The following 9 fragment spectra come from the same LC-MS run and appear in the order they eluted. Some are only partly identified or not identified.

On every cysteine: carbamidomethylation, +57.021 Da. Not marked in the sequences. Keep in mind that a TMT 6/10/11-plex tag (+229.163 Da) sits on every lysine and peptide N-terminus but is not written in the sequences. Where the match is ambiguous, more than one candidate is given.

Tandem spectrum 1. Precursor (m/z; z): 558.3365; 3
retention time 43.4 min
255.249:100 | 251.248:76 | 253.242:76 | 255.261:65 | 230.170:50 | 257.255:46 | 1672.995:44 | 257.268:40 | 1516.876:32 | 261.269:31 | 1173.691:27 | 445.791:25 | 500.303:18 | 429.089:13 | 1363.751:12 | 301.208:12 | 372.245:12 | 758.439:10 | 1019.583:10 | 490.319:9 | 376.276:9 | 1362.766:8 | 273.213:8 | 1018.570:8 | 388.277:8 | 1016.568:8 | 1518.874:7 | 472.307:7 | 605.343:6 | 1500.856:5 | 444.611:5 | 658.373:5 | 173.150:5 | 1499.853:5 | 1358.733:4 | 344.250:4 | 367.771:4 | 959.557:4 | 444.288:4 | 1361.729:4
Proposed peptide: AAQPNKDNK (confidence 0.90)
Explained intensity: 25% | Measured neutral mass: 1671.988 Da
Explained peaks:
| m/z | ion |
|---|---|
| 230.170 | cleaved tag |
| 1672.995 | prec |
| 1173.691 | y6 |
| 500.303 | b3 |
| 301.208 | b1 |
| 372.245 | b2 |
| 490.319 | y2 |
| 376.276 | y1 |
| 273.213 | a1 |
| 472.307 | a3 |
| 605.343 | y3 |
| 344.250 | a2 |

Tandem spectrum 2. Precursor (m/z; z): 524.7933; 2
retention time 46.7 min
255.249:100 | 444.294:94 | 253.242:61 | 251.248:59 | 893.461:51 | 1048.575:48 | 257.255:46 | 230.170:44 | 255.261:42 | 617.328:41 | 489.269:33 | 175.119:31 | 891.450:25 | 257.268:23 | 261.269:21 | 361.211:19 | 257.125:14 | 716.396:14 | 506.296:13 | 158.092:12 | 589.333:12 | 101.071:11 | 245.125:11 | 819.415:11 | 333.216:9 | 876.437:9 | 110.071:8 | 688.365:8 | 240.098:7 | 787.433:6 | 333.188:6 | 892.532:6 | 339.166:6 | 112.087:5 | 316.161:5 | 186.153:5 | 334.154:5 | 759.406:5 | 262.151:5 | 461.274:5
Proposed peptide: MQQVASR (confidence 0.90)
Explained intensity: 34% | Measured neutral mass: 1047.572 Da
Explained peaks:
| m/z | ion |
|---|---|
| 1048.575 | prec |
| 230.170 | cleaved tag |
| 617.328 | b3 |
| 489.269 | b2 |
| 175.119 | y1 |
| 361.211 | b1 |
| 716.396 | b4 |
| 158.092 | y1-NH3 |
| 589.333 | a3 |
| 101.071 | imm. Q |
| 245.125 | y2-NH3 |
| 333.216 | a1 |
| 787.433 | b5 |
| 333.188 | y3 |
| 112.087 | imm. R-NH3 |
| 316.161 | y3-NH3 |
| 262.151 | y2 |
| 461.274 | a2 |

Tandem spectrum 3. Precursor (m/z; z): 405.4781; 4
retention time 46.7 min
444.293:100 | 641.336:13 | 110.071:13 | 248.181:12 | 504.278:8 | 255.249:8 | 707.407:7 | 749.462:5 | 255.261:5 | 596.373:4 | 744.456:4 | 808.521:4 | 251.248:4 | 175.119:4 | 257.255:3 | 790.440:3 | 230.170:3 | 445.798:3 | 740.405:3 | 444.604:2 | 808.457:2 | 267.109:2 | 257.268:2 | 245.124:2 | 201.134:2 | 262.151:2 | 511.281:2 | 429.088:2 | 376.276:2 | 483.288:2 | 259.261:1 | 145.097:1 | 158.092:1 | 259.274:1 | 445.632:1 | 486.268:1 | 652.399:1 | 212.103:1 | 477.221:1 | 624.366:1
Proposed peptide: unassigned
Measured neutral mass: 1617.883 Da

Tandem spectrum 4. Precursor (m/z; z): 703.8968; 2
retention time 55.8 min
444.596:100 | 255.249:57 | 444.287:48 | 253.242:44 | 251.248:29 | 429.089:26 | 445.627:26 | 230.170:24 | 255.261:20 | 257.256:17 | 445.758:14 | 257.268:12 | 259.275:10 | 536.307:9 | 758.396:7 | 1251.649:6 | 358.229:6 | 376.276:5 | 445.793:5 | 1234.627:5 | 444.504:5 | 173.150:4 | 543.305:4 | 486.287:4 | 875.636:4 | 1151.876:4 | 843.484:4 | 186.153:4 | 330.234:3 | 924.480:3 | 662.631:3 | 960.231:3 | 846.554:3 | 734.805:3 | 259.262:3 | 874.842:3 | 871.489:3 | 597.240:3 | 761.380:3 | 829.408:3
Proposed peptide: QQGTNICK (confidence 0.90)
Explained intensity: 13% | Measured neutral mass: 1405.779 Da
Explained peaks:
| m/z | ion |
|---|---|
| 230.170 | cleaved tag |
| 536.307 | y2 |
| 758.396 | b5 |
| 358.229 | b1 |
| 376.276 | y1 |
| 543.305 | b3 |
| 486.287 | b2 |
| 843.484 | a6 |
| 330.234 | a1 |
| 871.489 | b6 |

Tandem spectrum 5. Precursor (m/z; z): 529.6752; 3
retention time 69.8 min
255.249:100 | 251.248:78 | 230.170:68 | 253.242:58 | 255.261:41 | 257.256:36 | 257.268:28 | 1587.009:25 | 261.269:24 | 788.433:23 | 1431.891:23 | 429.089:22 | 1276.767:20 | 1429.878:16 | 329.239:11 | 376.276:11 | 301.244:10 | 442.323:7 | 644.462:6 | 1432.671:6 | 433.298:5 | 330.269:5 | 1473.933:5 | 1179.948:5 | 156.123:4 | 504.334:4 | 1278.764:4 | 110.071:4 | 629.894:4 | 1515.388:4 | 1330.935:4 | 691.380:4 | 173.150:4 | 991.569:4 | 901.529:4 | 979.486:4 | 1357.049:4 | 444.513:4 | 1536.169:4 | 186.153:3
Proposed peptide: VIKPEEGK (confidence 0.90)
Explained intensity: 25% | Measured neutral mass: 1586.004 Da
Explained peaks:
| m/z | ion |
|---|---|
| 230.170 | cleaved tag |
| 1587.009 | prec |
| 788.433 | y5 |
| 329.239 | b1 |
| 376.276 | y1 |
| 301.244 | a1 |
| 442.323 | b2 |
| 433.298 | y2 |
| 504.334 | b5-H2O(2+) |
| 629.894 | y7(2+) |
| 691.380 | y4 |

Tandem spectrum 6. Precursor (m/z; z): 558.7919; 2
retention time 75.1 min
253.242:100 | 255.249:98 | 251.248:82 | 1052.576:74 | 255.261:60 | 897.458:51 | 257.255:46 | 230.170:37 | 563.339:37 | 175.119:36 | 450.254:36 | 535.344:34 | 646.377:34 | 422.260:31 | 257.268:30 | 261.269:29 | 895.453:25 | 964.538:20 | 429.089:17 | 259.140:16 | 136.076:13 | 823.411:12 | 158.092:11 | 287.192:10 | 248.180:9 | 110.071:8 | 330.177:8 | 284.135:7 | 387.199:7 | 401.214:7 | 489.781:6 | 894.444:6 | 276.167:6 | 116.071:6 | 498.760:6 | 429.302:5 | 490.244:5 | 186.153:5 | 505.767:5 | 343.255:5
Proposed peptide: GYIM[Oxidation]MTR (confidence 0.35); alternatively GYIMM[Oxidation]TR (confidence 0.30)
The doubt is over which residue is modified.
Measured neutral mass: 1115.569 Da
Explained peaks for the first candidate:
| m/z | ion |
|---|---|
| 230.170 | cleaved tag |
| 563.339 | b3 |
| 175.119 | y1 |
| 450.254 | b2 |
| 535.344 | a3 |
| 646.377 | b4-CH4SO |
| 422.260 | a2 |
| 259.140 | y2-NH3 |
| 136.076 | imm. Y |
| 823.411 | b5-H2O |
| 158.092 | y1-NH3 |
| 287.192 | b1 |
| 276.167 | y2 |
| 490.244 | y4-CH4SO |

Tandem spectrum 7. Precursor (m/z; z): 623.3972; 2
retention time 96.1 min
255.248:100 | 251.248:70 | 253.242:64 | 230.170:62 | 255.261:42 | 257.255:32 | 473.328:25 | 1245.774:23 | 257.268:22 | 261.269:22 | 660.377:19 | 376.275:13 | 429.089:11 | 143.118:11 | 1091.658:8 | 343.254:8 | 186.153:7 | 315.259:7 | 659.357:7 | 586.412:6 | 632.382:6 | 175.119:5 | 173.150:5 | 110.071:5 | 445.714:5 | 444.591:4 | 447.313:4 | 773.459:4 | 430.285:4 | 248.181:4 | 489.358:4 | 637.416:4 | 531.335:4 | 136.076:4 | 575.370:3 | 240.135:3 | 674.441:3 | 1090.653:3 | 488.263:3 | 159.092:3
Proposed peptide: LSTELPK (confidence 0.90)
Explained intensity: 28% | Measured neutral mass: 1244.780 Da
Explained peaks:
| m/z | ion |
|---|---|
| 230.170 | cleaved tag |
| 473.328 | y2 |
| 1245.774 | prec |
| 660.377 | b4 |
| 376.275 | y1 |
| 343.254 | b1 |
| 315.259 | a1 |
| 586.412 | y3 |
| 632.382 | a4 |
| 773.459 | b5 |
| 430.285 | b2 |
| 531.335 | b3 |

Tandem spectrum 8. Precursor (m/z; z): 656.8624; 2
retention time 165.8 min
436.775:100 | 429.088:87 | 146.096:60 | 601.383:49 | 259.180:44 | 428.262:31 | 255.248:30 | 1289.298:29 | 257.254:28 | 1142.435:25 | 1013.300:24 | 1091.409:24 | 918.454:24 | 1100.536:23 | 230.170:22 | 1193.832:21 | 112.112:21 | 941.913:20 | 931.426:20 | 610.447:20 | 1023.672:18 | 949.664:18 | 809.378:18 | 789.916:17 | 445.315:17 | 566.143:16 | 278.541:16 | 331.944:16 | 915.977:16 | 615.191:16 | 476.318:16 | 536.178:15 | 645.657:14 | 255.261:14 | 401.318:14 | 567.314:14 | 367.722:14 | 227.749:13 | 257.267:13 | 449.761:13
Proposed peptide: none found
Measured neutral mass: 1311.710 Da

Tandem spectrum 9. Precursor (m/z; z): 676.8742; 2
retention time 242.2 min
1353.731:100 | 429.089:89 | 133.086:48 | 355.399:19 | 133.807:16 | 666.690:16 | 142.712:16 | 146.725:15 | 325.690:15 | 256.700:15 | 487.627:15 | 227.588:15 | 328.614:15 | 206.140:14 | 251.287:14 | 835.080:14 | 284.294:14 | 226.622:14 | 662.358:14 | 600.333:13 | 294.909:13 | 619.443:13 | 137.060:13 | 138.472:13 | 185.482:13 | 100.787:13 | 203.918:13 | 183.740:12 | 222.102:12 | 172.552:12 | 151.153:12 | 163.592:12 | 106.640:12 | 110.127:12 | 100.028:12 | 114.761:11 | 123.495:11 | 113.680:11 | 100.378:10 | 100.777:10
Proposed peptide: no peptide assigned
Measured neutral mass: 1351.734 Da

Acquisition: The sample originates from Cyprinodon variegatus. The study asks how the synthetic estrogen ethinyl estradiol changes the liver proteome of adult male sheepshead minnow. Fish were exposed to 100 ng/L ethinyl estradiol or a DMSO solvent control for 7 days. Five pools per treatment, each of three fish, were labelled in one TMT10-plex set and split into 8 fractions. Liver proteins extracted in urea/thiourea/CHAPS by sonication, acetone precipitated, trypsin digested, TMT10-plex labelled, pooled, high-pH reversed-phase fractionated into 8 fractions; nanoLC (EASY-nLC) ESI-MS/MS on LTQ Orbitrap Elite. Recorded for this sample: run type: fraction series; material: liver; sex: male; TMT mix: 5 ethinyl estradiol 100 ng/L pools and 5 solvent control (DMSO) pools; time: 7 days exposure. Proteolytic enzyme: trypsin. The peptides were measured on LTQ Orbitrap Elite.